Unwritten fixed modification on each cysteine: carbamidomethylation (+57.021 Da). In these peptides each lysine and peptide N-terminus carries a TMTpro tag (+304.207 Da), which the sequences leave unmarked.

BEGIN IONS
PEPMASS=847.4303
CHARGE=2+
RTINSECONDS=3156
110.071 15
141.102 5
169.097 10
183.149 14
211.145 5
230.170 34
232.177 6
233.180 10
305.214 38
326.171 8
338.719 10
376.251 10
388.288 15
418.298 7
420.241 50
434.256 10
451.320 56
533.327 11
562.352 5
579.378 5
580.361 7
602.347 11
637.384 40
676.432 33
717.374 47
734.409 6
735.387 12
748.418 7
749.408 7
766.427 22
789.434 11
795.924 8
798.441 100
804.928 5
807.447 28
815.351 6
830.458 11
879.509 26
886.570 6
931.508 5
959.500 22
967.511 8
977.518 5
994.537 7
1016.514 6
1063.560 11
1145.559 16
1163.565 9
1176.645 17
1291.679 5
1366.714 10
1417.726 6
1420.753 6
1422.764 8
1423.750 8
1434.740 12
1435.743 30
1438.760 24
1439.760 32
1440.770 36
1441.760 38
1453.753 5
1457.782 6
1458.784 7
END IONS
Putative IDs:
#1 DIS(+79.97)DIEGEK (0.99)
Theoretical neutral mass: 1692.8468 Da
Mass error: -0.5 ppm
Order not shown by the fragments: none
Fragment ions: y1+ 451.320; y2+ 580.361; y3+ 637.384; y4+ 766.427; y5+ 879.509; y6+ 994.537; b1+ 420.241; b2+ 533.327; b4+ 815.351; y2-H2O+ 562.352; y4-H2O+ 748.418; y6-NH3+ 977.518; y7-H3PO4+ 1063.560; y8-H3PO4+ 1176.645; b3-H3PO4+ 602.347; b4-H3PO4+ 717.374; b5-H3PO4+ 830.458; b6-H3PO4+ 959.500; b7-H3PO4+ 1016.514; b8-H3PO4+ 1145.559; p-H3PO4++ 798.441; whole tag 305.214

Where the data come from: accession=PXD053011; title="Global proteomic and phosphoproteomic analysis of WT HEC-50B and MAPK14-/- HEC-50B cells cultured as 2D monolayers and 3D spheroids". Sample from Homo sapiens. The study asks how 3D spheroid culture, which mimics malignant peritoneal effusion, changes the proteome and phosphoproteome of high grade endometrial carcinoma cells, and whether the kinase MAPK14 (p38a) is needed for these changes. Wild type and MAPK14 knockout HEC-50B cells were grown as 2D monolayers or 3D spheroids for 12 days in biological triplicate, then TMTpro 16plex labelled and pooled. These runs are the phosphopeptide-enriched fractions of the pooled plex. Conditions of this sample: strain: HEC-50B; material: cells; time: 12 days culture; extract: phosphopeptides (Fe-NTA enrichment); mixed conditions: wild type and MAPK14 knockout, 2D monolayer and 3D spheroid; fraction: 4. The digesting enzyme was trypsin. The fragmentation method was HCD, and the measurements were made on Orbitrap Exploris 480.